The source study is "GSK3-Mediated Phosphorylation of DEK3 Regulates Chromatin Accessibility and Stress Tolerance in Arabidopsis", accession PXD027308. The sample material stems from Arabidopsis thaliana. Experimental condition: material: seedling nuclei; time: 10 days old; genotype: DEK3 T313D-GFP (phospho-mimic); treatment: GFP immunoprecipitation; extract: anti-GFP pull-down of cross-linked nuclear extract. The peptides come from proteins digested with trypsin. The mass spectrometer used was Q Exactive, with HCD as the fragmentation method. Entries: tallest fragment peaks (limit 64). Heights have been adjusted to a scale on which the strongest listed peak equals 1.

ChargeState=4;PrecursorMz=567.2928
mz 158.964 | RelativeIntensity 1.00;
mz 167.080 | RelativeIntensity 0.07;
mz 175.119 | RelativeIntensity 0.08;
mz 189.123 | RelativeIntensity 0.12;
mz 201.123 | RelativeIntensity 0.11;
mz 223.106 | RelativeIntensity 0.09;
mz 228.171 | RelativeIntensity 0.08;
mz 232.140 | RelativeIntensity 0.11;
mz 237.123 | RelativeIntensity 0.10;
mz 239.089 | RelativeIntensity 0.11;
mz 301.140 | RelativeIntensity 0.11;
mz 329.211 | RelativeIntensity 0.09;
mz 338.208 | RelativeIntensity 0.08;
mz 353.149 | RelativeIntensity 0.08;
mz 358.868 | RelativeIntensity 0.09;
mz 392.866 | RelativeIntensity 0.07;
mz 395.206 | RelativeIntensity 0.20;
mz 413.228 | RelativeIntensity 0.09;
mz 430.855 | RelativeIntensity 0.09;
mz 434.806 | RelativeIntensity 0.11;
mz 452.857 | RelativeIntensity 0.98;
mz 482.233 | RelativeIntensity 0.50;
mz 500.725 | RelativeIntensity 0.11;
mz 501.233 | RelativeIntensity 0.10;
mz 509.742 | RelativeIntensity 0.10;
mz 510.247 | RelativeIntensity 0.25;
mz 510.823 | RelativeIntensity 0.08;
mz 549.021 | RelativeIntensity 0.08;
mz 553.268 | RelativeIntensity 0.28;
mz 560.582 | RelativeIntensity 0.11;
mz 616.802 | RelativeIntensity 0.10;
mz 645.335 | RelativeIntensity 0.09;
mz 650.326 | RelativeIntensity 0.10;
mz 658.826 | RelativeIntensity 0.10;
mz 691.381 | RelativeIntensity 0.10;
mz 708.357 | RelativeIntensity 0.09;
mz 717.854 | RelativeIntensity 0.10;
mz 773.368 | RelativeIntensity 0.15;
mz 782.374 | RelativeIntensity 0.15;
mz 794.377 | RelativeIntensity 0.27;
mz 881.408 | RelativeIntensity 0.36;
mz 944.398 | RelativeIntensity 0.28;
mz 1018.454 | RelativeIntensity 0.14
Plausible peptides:
#1 VKFNTLETTLTHSSGPASYGR 0.99
Chemical formula: C99H156N28O33
Monoisotopic mass: 2265.1390 Da
Precursor mass error: +1.4 ppm
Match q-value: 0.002
Measured neutral mass: 2265.142 Da
Stretches of unproven order: V1-K2, F3-L6, L10-T11, S14-G15
Matched peaks: 482.23 (y4) | 881.41 (y9) | 553.27 (y5) | 794.38 (y8) | 395.21 (y3) | 782.37 (y15++) | 773.37 (y15-H2O++) | 1018.45 (y10) | 500.73 (y10-H2O++) | 232.14 (y2) | 616.80 (y12++) | 650.33 (y6) | 501.23 (y10-NH3++) | 509.74 (y10++) | 658.83 (y13-NH3++) | 717.85 (y14++) | 175.12 (y1) | 228.17 (b2)